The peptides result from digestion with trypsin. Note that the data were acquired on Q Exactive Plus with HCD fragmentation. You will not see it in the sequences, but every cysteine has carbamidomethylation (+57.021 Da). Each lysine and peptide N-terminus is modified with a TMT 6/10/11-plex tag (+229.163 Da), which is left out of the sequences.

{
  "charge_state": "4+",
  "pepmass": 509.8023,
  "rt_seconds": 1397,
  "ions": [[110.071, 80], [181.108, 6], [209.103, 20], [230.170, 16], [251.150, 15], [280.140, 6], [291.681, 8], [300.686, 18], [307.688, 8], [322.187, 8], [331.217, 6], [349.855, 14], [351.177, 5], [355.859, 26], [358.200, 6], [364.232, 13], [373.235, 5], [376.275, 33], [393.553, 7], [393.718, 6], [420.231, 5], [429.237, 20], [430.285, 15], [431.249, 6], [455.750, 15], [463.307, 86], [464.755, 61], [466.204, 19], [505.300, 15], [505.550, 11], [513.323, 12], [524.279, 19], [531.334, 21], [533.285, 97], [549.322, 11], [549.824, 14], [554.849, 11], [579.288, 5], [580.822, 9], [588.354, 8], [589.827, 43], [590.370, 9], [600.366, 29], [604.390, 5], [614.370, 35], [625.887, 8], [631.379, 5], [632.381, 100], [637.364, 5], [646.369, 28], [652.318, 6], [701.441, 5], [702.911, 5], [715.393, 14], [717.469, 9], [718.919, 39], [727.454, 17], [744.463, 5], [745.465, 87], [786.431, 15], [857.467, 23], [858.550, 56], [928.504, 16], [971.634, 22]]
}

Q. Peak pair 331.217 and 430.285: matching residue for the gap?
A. Peak-to-peak difference 99.068; matches valine (V), residue mass 99.068.

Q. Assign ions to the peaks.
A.
| m/z | ion |
|---|---|
| 110.071 | immonium H |
| 181.108 | internal HA-CO |
| 209.103 | internal HA |
| 230.170 | cleaved tag |
| 251.150 | internal LH |
| 280.140 | internal HAA |
| 291.681 | y3-H2O++ |
| 300.686 | y3++ |
| 322.187 | internal LHA |
| 331.217 | b1 |
| 351.177 | internal HAAA |
| 355.859 | y8+++ |
| 358.200 | y4++ |
| 364.232 | internal LLH |
| 376.275 | y1 |
| 393.553 | y9+++ |
| 393.718 | y5++ |
| 420.231 | y6-H2O++ |
| 429.237 | y6++ |
| 430.285 | b2 |
| 431.249 | y10+++ |
| 455.750 | y7-H2O++ |
| 463.307 | y2 |
| 464.755 | y7++ |
| 505.300 | prec-H2O++++ |
| 505.550 | prec-NH3++++ |
| 513.323 | b3-H2O |
| 524.279 | y8-H2O++ |
| 531.334 | b3 |
| 533.285 | y8++ |
| 554.849 | b8++ |
| 580.822 | y9-H2O++ |
| 589.827 | y9++ |
| 590.370 | b9++ |
| 600.366 | y3 |
| 604.390 | a4 |
| 614.370 | b4-H2O |
| 625.887 | b10++ |
| 632.381 | b4 |
| 637.364 | y10-H2O++ |
| 646.369 | y10++ |
| 702.911 | y11++ |
| 715.393 | y4 |
| 717.469 | a5 |
| 718.919 | b12++ |
| 727.454 | b5-H2O |
| 745.465 | b5 |
| 786.431 | y5 |
| 857.467 | y6 |
| 858.550 | b6 |
| 928.504 | y7 |
| 971.634 | b7 |

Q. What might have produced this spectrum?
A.
* TVTTILLHAAADHSK: high, 99%

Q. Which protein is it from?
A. Translation initiation factor eIF-2B alpha subunit-like protein (CTHT_0030610, G0S441, Chaetomium thermophilum), residues 6 to 20.